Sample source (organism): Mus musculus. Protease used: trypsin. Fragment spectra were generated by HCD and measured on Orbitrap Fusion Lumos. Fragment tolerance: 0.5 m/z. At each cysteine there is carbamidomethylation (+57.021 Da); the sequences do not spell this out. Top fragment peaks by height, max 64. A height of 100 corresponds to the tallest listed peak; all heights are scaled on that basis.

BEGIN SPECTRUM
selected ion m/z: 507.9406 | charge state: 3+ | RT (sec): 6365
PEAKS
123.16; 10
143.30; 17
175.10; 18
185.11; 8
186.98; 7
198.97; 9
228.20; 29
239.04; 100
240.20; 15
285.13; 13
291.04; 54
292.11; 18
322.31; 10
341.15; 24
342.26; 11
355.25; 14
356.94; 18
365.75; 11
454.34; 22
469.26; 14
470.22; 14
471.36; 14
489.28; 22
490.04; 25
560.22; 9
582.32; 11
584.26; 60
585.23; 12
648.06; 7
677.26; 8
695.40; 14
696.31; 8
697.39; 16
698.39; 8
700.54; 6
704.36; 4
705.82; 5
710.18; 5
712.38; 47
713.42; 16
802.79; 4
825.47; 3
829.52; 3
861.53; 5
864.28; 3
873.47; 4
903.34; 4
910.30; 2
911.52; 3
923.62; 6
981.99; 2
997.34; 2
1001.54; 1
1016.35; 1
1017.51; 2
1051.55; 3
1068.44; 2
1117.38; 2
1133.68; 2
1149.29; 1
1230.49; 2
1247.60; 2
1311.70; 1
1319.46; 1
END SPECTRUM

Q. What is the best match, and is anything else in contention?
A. VQLLQDLQDFFR (99%)

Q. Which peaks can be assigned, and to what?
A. 175.10 is y1 +R, 322.31 is y2 +F, 469.26 is y3 +F, 584.26 is y4 +D, 712.38 is y5 +Q, 356.94 is y5²⁺, 825.47 is y6 +L, 1068.44 is y8 +QD, 648.06 is y10²⁺ +LL, 228.20 is b2 +VQ, 341.15 is b3 +L, 454.34 is b4 +L, 582.32 is b5 +Q, 697.39 is b6 +D, 695.40 is y5-NH3, 1051.55 is y8-NH3, 585.23 is y4 13C, 696.31 is y5-NH3 13C, 698.39 is b6 13C, 713.42 is y5 13C

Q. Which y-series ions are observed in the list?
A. y1, y2, y3, y4, y5, y6, y8 and y10.